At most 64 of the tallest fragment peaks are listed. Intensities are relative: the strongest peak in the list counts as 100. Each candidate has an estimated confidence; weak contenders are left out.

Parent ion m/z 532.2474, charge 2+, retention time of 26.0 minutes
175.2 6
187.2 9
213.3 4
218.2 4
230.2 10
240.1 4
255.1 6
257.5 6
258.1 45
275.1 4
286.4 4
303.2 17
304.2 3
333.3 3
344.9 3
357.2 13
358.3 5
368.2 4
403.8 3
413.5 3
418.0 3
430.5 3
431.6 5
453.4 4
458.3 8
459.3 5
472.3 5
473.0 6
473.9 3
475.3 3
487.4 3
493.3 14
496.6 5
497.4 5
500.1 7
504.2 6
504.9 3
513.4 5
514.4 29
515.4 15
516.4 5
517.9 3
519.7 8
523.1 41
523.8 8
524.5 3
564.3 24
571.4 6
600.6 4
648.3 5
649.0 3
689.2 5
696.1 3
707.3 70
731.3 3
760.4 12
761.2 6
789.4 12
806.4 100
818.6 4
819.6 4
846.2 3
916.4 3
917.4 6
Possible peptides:
* AWVE[Methyl]AC[Carbamidomethyl]DAK (confidence 0.90)
Modified residues: methylation on E4 and carbamidomethylation on C6; Matched intensity: 57%; Bonds covered: 7 of 8; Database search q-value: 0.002
Ion assignments:
218.2 → y2
230.2 → a2
240.1 → b2-18
258.1 → b2
333.3 → y3
357.2 → b3
472.3 → a4
493.3 → y4
523.1 → precursor-18(2+)
564.3 → y5
571.4 → b5
689.2 → y6-18
707.3 → y6
731.3 → b6
789.4 → y7-17
806.4 → y7
917.4 → b8

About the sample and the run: The analysed material came from Verticillium longisporum. Proteolysis: trypsin. Instrument used: LTQ Orbitrap Velos. Fragmentation used: CID. Low-resolution MS/MS; allow 0.5 m/z on fragment masses.